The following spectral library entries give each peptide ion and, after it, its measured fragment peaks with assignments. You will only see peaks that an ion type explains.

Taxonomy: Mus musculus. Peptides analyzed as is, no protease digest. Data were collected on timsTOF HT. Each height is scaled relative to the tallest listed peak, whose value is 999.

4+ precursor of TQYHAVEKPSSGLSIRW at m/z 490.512
361.20 : 165 (y2)
429.19 : 87 (QYH internal)
474.29 : 97 (y3)
512.23 : 93 (b4-H2O)
522.96 : 308 (y14+++)
561.32 : 999 (y4)
577.31 : 81 (y15+++)
706.88 : 75 (y13-NH3++)
715.39 : 107 (y13++)
731.42 : 190 (y6)
783.92 : 175 (y14++)
811.38 : 85 (b7-H2O)
818.46 : 108 (y7)
829.38 : 119 (b7)
887.46 : 124 (y8-H2O)
905.49 : 113 (y8)
1002.54 : 257 (y9)
Certainty: secure